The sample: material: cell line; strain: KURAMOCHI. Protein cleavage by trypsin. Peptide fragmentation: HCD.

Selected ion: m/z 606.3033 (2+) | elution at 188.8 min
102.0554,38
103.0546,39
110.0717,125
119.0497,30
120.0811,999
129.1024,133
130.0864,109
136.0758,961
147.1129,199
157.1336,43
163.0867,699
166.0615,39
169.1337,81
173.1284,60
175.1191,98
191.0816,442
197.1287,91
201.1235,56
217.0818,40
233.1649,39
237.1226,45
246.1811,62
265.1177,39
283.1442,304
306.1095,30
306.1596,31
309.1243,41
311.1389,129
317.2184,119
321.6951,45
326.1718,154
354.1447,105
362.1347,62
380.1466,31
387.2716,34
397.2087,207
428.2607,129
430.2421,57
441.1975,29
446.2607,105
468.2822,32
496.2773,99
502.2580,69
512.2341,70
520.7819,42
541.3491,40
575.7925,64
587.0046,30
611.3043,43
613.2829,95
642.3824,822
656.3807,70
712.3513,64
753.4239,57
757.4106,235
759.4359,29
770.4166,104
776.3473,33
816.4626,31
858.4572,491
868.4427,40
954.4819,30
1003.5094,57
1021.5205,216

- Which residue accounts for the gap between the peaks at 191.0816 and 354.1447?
  The spacing of 163.0631 matches tyrosine (Y), whose residue mass is 163.0633.

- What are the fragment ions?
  {"147.1129": "y1 +K", "246.1811": "y2 +V", "317.2184": "y3 +A", "446.2607": "y4 +E", "642.3824": "y6 +PV", "321.6951": "y6++", "757.4106": "y7 +D", "858.4572": "y8 +T", "1021.5205": "y9 +Y", "191.0816": "b1 +(+43.01)-F", "354.1447": "b2 +Y", "129.1024": "y1-H2O", "130.0864": "y1-NH3", "1003.5094": "y9-H2O", "502.2580": "y9-H2O++", "163.0867": "a1", "169.1337": "internal PV-CO", "197.1287": "internal PV", "217.0818": "internal TD", "237.1226": "internal YT-CO", "265.1177": "internal YT", "326.1718": "internal PVE", "362.1347": "internal YTD-H2O", "380.1466": "internal YTD", "397.2087": "internal PVEA", "441.1975": "internal DPVE", "496.2773": "internal PVEAV", "102.0554": "imm E", "120.0811": "imm F", "136.0758": "imm Y"}

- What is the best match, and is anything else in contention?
  1. (+43.01)-FYTDPVEAVK - confident